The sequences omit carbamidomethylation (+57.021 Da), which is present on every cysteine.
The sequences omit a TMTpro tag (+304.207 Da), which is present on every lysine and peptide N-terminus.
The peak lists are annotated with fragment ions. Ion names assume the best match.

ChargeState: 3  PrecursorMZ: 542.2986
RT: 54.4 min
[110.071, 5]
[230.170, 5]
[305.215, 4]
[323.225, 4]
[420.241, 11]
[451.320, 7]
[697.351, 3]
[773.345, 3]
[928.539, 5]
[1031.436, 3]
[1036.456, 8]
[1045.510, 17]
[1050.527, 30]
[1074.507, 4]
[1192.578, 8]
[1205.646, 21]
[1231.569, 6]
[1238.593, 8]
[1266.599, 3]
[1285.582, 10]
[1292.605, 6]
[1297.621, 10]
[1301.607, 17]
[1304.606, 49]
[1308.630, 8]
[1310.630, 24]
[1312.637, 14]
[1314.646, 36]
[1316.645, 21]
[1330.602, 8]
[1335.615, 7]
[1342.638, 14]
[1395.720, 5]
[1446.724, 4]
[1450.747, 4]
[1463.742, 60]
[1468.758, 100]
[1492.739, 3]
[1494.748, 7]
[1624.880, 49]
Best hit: not identified
Observed mass: 1623.874 Da

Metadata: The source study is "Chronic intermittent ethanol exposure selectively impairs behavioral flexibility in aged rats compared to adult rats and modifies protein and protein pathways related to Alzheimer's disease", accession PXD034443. The sample comes from Rattus norvegicus. enzyme=trypsin. Instrument of acquisition: Q Exactive HF.